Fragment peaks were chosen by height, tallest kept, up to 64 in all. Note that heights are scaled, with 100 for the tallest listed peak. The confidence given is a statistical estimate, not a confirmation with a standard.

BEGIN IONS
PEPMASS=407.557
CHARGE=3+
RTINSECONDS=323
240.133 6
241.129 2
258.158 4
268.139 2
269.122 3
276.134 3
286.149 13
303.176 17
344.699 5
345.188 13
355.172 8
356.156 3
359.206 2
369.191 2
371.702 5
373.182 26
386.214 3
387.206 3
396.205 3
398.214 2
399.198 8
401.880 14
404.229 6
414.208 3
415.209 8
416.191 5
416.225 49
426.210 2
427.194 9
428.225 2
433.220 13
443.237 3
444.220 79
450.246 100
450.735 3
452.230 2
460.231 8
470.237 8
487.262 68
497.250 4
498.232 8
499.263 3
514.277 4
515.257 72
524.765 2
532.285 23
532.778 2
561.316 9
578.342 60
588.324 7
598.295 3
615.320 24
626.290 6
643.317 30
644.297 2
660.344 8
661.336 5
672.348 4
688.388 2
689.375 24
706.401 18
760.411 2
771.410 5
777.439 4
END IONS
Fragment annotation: 450.246 -> y3 | 444.220 -> b4 | 515.257 -> b5 | 487.262 -> a5 | 578.342 -> y4 | 416.225 -> y7-NH3++ | 643.317 -> b6 | 373.182 -> b3 | 615.320 -> a6 | 689.375 -> y5-NH3 | 532.285 -> internal-QKFQ | 706.401 -> y5 | 303.176 -> y2 | 401.880 -> parent-NH3+++ | 286.149 -> b2 | 345.188 -> a3 | 433.220 -> y3-NH3 | 561.316 -> y4-NH3 | 427.194 -> b4-NH3 | 498.232 -> b5-NH3 | 355.172 -> b3-H2O | 626.290 -> b6-NH3 | 404.229 -> internal-QKF | 771.410 -> b7 | 777.439 -> y6 | 497.250 -> b5-H2O | 258.158 -> a2 | 276.134 -> internal-FQ | 269.122 -> b2-NH3 | 450.735 -> b8-H2O++ | 356.156 -> b3-NH3 | 268.139 -> b2-H2O | 532.778 -> y9++ | 760.411 -> y6-NH3 | 426.210 -> b4-H2O
Candidate sequences:
1. RESAAQKFQR (99%)
Mods: none
Chemical formula: C51H85N19O16
Explained intensity: 86%
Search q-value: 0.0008
Observed mass: 1219.649 Da

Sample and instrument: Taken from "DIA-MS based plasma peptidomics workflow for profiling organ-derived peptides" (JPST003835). organism=Mus musculus. Recorded for this sample: material: pancreas; extract: endogenous peptide extract. No protease step here; the peptides were measured undigested. For these measurements the instrument was timsTOF HT.